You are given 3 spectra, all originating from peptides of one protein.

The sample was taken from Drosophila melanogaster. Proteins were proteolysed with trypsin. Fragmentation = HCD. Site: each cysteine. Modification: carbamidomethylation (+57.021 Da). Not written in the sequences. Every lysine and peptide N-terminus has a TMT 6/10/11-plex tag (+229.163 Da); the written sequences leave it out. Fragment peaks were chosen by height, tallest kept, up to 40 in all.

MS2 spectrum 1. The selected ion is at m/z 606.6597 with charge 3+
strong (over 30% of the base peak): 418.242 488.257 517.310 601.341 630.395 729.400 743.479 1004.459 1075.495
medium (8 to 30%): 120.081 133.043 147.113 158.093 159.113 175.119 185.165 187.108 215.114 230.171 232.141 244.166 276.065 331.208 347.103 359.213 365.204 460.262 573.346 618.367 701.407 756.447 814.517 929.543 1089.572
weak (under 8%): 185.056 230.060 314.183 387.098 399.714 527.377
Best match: EEIQCDALLVSVGR
Match confidence: 99%
Next best: nothing close
Interpreted peaks: 133.043 immonium C(cam); 158.093 y1-NH3+; 159.113 int. VS-CO; 175.119 y1+; 187.108 int. VS; 215.114 y2-NH3+; 230.171 whole tag; 232.141 y2+; 276.065 int. CD; 314.183 y3-NH3+; 331.208 y3+; 347.103 int. CDA; 359.213 b1+; 418.242 y4+; 460.262 a2+; 488.257 b2+; 517.310 y5+; 573.346 a3+; 601.341 b3+; 630.395 y6+; 701.407 a4+; 729.400 b4+; 743.479 y7+; 814.517 y8+; 929.543 y9+; 1004.459 b6+; 1075.495 b7+; 1089.572 y10+

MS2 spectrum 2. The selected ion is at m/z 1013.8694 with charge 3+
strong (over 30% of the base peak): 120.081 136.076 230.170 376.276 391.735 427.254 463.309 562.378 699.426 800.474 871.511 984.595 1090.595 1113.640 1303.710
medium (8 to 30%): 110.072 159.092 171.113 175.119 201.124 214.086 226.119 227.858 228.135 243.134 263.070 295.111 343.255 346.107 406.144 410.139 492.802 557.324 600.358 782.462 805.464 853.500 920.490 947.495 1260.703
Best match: LGAEVTAIEFM[+15.9949]DTIGGVGIDNEVSK
Match confidence: 99%
Next best: nothing close
Interpreted peaks: 120.081 immonium F; 171.113 int. IG; 201.124 int. VT; 228.135 int. IGG; 230.170 whole tag; 243.134 int. IE; 263.070 int. M[+15.9949]D; 295.111 int. FM[+15.9949]; 343.255 b1+; 376.276 y1+; 410.139 int. FM[+15.9949]D; 463.309 y2+; 562.378 y3+; 600.358 b4+; 699.426 b5+; 782.462 b6-H2O+; 800.474 b6+; 805.464 y5+; 853.500 b7-H2O+; 871.511 b7+; 920.490 y6+; 984.595 b8+; 1090.595 y8+; 1113.640 b9+; 1260.703 b10+; 1303.710 y11+

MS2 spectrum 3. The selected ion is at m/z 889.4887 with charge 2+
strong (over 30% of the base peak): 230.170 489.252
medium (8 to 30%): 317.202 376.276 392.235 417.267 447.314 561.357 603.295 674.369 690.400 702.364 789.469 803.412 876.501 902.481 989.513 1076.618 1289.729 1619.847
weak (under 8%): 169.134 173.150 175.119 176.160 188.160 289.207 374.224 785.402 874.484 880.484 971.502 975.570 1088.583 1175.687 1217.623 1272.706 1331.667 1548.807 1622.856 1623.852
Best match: SGDNVTVSVENAK
Match confidence: 99%
Next best: nothing close
Interpreted peaks: 230.170 whole tag; 289.207 a1+; 317.202 b1+; 374.224 b2+; 376.276 y1+; 447.314 y2+; 489.252 b3+; 561.357 y3+; 603.295 b4+; 674.369 a5+; 690.400 y4+; 702.364 b5+; 785.402 b6-H2O+; 789.469 y5+; 803.412 b6+; 874.484 a7+; 876.501 y6+; 880.484 prec-H2O++; 902.481 b7+; 971.502 b8-H2O+; 975.570 y7+; 989.513 b8+; 1076.618 y8+; 1088.583 b9+; 1175.687 y9+; 1217.623 b10+; 1272.706 y10-NH3+; 1289.729 y10+; 1331.667 b11+

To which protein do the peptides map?
Dihydrolipoyl dehydrogenase (Dld, Q9VVL7).

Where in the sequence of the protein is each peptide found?
LGAEVTAIEFMDTIGGVGIDNEVSK (231-255), SGDNVTVSVENAK (280-292), EEIQCDALLVSVGR (297-310).

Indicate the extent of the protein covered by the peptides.
Covered residues: 52/504 (10%).